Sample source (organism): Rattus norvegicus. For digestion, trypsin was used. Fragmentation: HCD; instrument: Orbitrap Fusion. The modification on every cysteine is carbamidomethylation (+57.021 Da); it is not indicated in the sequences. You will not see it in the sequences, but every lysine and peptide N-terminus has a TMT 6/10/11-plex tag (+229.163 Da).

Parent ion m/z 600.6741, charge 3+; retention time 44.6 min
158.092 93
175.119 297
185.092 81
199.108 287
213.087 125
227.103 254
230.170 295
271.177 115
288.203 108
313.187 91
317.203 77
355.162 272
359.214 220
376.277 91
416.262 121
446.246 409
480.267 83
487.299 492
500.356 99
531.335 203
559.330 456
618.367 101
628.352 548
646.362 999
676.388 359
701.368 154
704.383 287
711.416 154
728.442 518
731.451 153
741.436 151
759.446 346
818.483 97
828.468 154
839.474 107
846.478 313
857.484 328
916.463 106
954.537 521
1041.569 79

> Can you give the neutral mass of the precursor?
Taking the proton mass 1.00728 off the m/z and then multiplying by 3 gives 1799.000 Da.

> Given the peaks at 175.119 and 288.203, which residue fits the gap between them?
The step is 113.084; leucine or isoleucine (L/I) has residue mass 113.084 and matches it.

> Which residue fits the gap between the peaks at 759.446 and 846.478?
The peaks are 87.032 apart, matching serine (S) with residue mass 87.032.

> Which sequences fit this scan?
ESISLSPEQLAQLR
Assignment confidence: very strong, 99%

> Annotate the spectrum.
158.092 [y1-17] | 175.119 [y1] | 185.092 [int(SP)] | 199.108 [int(PE-28)] | 227.103 [int(PE)] | 230.170 [whole tag] | 271.177 [y2-17] | 288.203 [y2] | 313.187 [int(QLA)] | 355.162 [int(PEQ)] | 359.214 [b1] | 416.262 [y3] | 446.246 [b2] | 487.299 [y4] | 531.335 [a3] | 559.330 [b3] | 618.367 [a4] | 628.352 [b4-18] | 646.362 [b4] | 711.416 [y6-17] | 728.442 [y6] | 731.451 [a5] | 741.436 [b5-18] | 759.446 [b5] | 818.483 [a6] | 828.468 [b6-18] | 839.474 [y7-18] | 846.478 [b6] | 857.484 [y7] | 954.537 [y8] | 1041.569 [y9]

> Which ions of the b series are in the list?
b1, b2, b3, b4, b5 and b6.

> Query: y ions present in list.
y1, y2, y3, y4, y6, y7, y8 and y9.

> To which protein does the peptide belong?
Carbonic anhydrase 1 (Ca1, B0BNN3), residues 215 to 228.